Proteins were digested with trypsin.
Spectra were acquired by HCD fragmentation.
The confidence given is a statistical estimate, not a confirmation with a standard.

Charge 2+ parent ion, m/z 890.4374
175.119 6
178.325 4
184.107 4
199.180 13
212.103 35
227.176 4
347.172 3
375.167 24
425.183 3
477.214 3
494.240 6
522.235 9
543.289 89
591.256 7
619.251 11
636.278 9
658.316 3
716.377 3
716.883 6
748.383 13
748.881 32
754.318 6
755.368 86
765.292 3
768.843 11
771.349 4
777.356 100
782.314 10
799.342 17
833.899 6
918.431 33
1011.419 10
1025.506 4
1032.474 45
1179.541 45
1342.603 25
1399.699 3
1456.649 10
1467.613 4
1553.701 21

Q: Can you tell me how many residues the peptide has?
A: 15 residues long.

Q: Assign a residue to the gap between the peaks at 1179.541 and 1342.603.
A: Observed difference: 163.062. Matching residue: tyrosine (Y). Residue mass: 163.063.

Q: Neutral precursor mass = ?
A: The m/z less the proton mass (1.00728), all multiplied by 2, is 1778.860 Da.

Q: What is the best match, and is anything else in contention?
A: LLPNYFNYPDPAAER 0.99

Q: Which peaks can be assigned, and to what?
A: y1 = 175.119, y5 = 543.289, y6 = 658.316, y7 = 755.368, y8 = 918.431, y9 = 1032.474, y10 = 1179.541, y11 = 1342.603, y12 = 1456.649, y13 = 1553.701, y13++ = 777.356, y14++ = 833.899, b2 = 227.176, b8 = 1025.506, y13-NH3++ = 768.843, a2 = 199.180, int PN-CO = 184.107, int PN = 212.103, int PNY = 375.167, int NYF = 425.183, int PNYF = 522.235, int PNYFN = 636.278, int PNYFNY = 799.342

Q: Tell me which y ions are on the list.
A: y1, y5, y6, y7, y8, y9, y10, y11, y12, y13 and y14.

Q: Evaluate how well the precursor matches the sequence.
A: Taking 890.4387 as the calculated m/z, the error equals -1.4 ppm.